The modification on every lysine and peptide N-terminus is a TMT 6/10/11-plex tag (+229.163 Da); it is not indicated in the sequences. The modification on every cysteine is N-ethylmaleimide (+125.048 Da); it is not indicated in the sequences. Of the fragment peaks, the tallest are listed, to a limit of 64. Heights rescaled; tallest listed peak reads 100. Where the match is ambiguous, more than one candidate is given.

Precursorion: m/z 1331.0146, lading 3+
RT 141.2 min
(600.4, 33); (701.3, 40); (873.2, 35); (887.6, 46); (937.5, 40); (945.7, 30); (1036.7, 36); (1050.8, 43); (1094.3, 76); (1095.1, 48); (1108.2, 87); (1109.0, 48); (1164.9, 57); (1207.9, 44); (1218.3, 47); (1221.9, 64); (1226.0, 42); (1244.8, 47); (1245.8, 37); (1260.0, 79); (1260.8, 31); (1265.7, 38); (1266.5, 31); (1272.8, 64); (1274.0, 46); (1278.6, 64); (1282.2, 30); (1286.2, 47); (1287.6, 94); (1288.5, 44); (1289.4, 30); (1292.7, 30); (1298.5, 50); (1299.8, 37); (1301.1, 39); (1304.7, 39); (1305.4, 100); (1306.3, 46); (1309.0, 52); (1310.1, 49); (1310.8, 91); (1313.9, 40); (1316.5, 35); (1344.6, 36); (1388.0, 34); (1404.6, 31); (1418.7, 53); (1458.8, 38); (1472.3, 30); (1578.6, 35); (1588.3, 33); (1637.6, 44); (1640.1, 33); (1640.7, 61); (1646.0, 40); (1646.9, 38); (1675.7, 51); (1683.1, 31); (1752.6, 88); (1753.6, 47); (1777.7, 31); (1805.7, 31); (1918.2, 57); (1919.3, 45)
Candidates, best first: no peptide assigned
Measured neutral mass: 3990.022 Da

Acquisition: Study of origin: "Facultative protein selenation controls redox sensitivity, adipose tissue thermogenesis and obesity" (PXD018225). The material is from Mus musculus. Digestion protease: trypsin. Instrument and fragmentation method: LTQ Orbitrap Velos, CID. The fragment scans are low resolution (about ±0.5 m/z).